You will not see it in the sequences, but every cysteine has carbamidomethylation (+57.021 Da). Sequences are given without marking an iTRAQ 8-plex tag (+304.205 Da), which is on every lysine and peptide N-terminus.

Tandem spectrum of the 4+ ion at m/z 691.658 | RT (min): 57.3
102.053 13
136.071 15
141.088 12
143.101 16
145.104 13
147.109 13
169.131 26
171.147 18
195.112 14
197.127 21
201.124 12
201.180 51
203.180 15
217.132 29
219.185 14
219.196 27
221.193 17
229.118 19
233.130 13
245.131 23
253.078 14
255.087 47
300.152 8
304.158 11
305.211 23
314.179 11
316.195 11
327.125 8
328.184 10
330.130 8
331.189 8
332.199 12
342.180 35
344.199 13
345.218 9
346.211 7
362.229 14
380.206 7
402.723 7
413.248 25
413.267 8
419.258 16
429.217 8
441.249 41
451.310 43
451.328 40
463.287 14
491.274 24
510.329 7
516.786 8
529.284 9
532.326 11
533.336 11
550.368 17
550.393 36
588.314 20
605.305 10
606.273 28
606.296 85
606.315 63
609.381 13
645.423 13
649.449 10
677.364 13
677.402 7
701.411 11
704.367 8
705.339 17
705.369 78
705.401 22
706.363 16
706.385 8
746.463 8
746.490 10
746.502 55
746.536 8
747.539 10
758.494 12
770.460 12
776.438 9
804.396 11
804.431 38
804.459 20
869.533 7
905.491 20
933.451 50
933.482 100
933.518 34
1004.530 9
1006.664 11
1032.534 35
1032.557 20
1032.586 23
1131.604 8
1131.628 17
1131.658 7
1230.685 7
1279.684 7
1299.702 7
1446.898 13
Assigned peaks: 102.053 E immonium | 305.211 intact tag | 328.184 int VVE | 342.180 int PPF | 362.229 b1 | 441.249 int PPFV | 451.310 y1 | 463.287 a2 | 491.274 b2 | 550.393 y2 | 588.314 int PPFVF | 606.296 b3 | 649.449 y3 | 705.369 b4 | 746.502 y4 | 776.438 a5 | 804.431 b5 | 933.482 b6 | 1006.664 y6 | 1032.557 b7 | 1131.628 b8 | 1230.685 b9 | 1299.702 b10-H2O | 1446.898 y10
Candidate: GEDVVEVVVSPPFVFLPVVK
Confidence: almost certain
Other possibilities: none
Chemical formula: C118[13C]14H211N27[15N]2O34; Theoretical neutral mass: 2762.6084 Da; Bonds covered: 15 of 19; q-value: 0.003; Stretches of unproven order: P11-V14, F15-L16

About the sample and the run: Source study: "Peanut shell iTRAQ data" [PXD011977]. Organism: Arachis hypogaea. Conditions of this sample: run type: fraction series; material: shell; extract: high-pH reversed-phase peptide fraction; itraq channels: mixed treatment conditions. The peptides result from digestion with trypsin. Spectrometer: TripleTOF 5600.